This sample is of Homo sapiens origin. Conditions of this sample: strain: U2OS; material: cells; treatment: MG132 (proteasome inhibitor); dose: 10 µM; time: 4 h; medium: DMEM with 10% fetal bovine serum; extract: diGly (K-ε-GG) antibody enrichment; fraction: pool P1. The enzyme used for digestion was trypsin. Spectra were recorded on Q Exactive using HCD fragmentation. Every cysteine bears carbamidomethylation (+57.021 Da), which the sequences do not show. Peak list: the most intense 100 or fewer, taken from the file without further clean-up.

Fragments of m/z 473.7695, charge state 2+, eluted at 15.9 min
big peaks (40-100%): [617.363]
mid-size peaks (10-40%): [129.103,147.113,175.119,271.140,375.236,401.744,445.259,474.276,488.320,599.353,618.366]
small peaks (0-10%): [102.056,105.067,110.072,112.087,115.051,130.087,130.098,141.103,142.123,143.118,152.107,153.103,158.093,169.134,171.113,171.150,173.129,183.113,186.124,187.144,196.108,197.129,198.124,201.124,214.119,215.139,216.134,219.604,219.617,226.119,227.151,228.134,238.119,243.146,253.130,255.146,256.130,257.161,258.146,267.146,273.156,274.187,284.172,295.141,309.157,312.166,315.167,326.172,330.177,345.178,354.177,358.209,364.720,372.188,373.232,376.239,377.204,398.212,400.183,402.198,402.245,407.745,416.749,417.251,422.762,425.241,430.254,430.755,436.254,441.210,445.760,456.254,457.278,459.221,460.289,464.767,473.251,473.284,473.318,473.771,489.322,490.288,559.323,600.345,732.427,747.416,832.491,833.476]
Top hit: SK[GG]EITVR
Certainty: 0.99
Modifications: a diglycine remnant of ubiquitin on K2
Molecular formula: C39H71N13O14
Calculated monoisotopic mass: 945.5243 Da
Mass error: +0.1 ppm
Share of listed intensity explained: 50%
Protein: Probable ATP-dependent RNA helicase DDX5 (DDX5, P17844)
Position in protein: 79-85
Organism: Homo sapiens
Neutral mass: 945.524 Da
Order taken from the database: none
Peak identities: 175.12: y(1), 274.19: y(2), 375.24: y(3), 488.32: y(4), 617.36: y(5), 430.25: y(6)^2, 330.18: b(2), 459.22: b(3), 158.09: y(1)-17, 257.16: y(2)-17, 358.21: y(3)-17, 599.35: y(5)-18, 312.17: b(2)-18, 441.21: b(3)-18, 464.77: precursor-18^2, 473.77: precursor^2, 173.13: internal TV-28, 183.11: internal TV-18, 187.14: internal IT-28, 197.13: internal IT-18, 201.12: internal TV, 215.14: internal IT, 354.18: internal K[GG]E-18, 372.19: internal K[GG]E, 102.06: Imm-E, 112.09: Imm-R-17, 376.24: y(3) isotope, 430.76: y(6)^2 isotope, 489.32: y(4) isotope, 618.37: y(5) isotope